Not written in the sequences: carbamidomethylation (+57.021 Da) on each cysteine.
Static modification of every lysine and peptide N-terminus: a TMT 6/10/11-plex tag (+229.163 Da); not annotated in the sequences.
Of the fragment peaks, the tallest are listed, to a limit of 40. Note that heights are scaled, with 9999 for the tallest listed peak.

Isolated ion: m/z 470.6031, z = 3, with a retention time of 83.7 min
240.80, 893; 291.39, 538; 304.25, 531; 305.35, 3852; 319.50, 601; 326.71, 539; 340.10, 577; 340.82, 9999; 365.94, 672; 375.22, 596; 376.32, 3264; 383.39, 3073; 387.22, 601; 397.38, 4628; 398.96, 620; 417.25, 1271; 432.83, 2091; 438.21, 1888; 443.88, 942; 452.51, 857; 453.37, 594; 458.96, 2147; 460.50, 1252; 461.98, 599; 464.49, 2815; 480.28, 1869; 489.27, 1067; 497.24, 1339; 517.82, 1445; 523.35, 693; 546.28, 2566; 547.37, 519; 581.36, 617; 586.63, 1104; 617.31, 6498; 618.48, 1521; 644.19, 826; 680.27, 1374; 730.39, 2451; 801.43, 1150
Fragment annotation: b2^2 = 240.80 | y2 = 304.25 | b3^2 = 305.35 | b4^2 = 340.82 | y6^2 = 365.94 | b5^2 = 397.38 | y3 = 417.25 | b6^2 = 432.83 | b2 = 480.28 | b7^2 = 497.24 | y4 = 546.28 | y4+i = 547.37 | a3 = 581.36 | y5 = 617.31 | b4 = 680.27 | y6 = 730.39 | y7 = 801.43
Candidate: LHEAIAELER
Certainty: very strong
Also possible: none close
Monoisotopic mass: 1408.7877 Da
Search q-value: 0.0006
Measured neutral mass: 1408.787 Da

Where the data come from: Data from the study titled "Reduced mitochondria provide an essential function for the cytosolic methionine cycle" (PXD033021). Organism of origin: Paratrimastix pyriformis. Experimental condition: material: cells; tmt channels: differential centrifugation subcellular fractions (LOPIT). Enzyme used for proteolysis: trypsin. Acquisition details: instrument Orbitrap Fusion, fragmentation CID. MS2 resolution: low (0.5 m/z tolerance).